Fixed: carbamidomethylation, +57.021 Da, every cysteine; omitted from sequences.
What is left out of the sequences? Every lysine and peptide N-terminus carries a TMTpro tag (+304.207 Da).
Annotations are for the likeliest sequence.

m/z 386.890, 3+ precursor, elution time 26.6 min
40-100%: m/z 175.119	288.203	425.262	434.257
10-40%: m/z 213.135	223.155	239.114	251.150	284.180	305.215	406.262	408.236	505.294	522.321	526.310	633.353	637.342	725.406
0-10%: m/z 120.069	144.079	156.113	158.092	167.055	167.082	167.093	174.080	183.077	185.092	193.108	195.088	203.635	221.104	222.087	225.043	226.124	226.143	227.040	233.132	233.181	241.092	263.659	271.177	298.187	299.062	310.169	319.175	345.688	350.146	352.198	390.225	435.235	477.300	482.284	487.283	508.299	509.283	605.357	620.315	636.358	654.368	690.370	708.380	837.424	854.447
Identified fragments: 158.09 -> y1-NH3, 175.12 -> y1, 213.14 -> y3^2+, 221.10 -> internal TH-H2O, 223.16 -> internal HI-CO, 239.11 -> internal TH, 251.15 -> internal HI, 263.66 -> y4^2+, 271.18 -> y2-NH3, 288.20 -> y2, 305.22 -> intact tag, 319.18 -> y5-NH3^2+, 352.20 -> internal THI, 406.26 -> a1, 408.24 -> y3-NH3, 425.26 -> y3, 434.26 -> b1, 477.30 -> a2, 487.28 -> b2-H2O, 505.29 -> b2, 508.30 -> y4-H2O, 509.28 -> y4-NH3, 526.31 -> y4, 605.36 -> a3, 633.35 -> b3, 636.36 -> y5-H2O, 637.34 -> y5-NH3, 654.37 -> y5, 708.38 -> y6-NH3, 725.41 -> y6
Sequences that fit:
* EAQTHIR (99%)
Mods: only the fixed ones
Calculated monoisotopic mass: 1157.6478 Da
Bond coverage: 6 of 6
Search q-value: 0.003
From protein: Dehydrogenase/reductase SDR family member 11 (Dhrs11, Q3U0B3)
Protein's organism: Mus musculus
Specificity: one end was not made by the enzyme

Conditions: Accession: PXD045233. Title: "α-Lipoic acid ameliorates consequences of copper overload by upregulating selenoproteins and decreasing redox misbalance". Material from Mus musculus was analysed. Cleaved with trypsin. Method used for fragmentation: HCD.